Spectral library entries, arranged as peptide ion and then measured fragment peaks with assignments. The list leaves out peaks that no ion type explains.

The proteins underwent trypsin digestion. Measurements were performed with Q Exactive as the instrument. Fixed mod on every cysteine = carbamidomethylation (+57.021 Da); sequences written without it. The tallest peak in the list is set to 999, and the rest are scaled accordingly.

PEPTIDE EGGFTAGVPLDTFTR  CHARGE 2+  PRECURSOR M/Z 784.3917
391.165 ... 96 (b4)
474.196 ... 99 (b5-H2O)
492.217 ... 58 (b5)
545.238 ... 162 (b6-H2O)
563.253 ... 86 (b6)
602.254 ... 65 (b7-H2O)
620.265 ... 34 (b7)
662.856 ... 33 (y12^2)
691.347 ... 49 (y13^2)
701.324 ... 171 (b8-H2O)
719.340 ... 145 (b8)
849.441 ... 999 (y7)
1005.535 ... 76 (y9)
1076.577 ... 171 (y10)
1177.616 ... 41 (y11)
Reliability: 0.99